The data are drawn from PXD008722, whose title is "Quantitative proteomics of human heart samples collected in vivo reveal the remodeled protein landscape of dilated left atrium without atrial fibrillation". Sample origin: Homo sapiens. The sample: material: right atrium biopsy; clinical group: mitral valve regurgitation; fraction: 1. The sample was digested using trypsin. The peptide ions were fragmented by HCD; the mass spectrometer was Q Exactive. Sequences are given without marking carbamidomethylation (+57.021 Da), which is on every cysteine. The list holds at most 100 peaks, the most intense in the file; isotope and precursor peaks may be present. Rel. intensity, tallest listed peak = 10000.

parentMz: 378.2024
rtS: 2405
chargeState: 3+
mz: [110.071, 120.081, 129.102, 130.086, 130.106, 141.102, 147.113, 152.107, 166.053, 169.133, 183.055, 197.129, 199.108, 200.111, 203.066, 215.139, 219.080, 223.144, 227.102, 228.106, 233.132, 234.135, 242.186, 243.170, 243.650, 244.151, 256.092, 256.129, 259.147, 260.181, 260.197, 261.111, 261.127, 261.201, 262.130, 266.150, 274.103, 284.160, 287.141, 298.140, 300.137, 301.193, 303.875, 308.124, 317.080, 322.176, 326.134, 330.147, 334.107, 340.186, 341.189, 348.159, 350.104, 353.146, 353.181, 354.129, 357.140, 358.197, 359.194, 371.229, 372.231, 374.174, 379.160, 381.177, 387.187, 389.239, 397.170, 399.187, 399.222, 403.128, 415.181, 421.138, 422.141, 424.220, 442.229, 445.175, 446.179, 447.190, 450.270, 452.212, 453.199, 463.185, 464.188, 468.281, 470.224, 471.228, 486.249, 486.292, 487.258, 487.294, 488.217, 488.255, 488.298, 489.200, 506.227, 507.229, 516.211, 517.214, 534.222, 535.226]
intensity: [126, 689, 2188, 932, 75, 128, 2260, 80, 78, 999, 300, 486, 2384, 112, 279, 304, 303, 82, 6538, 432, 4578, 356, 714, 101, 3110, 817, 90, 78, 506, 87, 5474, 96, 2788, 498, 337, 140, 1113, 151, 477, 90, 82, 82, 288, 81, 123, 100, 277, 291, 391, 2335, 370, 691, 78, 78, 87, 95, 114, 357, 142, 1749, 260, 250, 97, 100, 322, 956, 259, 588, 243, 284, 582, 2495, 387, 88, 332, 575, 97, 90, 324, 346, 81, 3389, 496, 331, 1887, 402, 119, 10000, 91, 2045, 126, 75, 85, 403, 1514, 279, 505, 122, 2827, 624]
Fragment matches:
y1-18	129.102
y1-17	130.086
y1-18 13C	130.106
y1	147.113
b2-64	197.129
internal-PE-28	199.108
internal-PE-28 13C	200.111
internal-SD	203.066
internal-PE	227.102
internal-PE 13C	228.106
a2	233.132
a2 13C	234.135
y2-18	242.186
y2-17	243.170
y4^2	243.650
y4^2 13C	244.151
internal-SDA-18	256.092
y2	260.197
b2	261.127
y2 13C	261.201
b2 13C	262.130
internal-SDA	274.103
b3-64	284.160
internal-IPE-18	322.176
b3-18	330.147
internal-IPE	340.186
internal-IPE 13C	341.189
b3	348.159
y3-18	371.229
y3-18 13C	372.231
internal-ISDA	387.187
y3	389.239
b4-64	399.187
b4-18	445.175
b4-18 13C	446.179
b4	463.185
b4 13C	464.188
y4-18	468.281
b5-64	470.224
b5-64 13C	471.228
y4	486.292
y4 13C	487.294
y4 13C2	488.298
a5	506.227
a5 13C	507.229
b5-18	516.211
b5-18 13C	517.214
b5	534.222
b5 13C	535.226
What it could be: {"M(ox)ISDAIPELK": 0.99}
Mods: oxidation on M1; Monoisotopic mass: 1131.5846 Da; Precursor mass error: +0.7 ppm; Cleavages seen: 8 of 9; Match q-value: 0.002; Protein: Malate dehydrogenase, mitochondrial (MDH2, P40926); Location: 315-324; Taxon: Homo sapiens; Precursor neutral mass: 1131.585 Da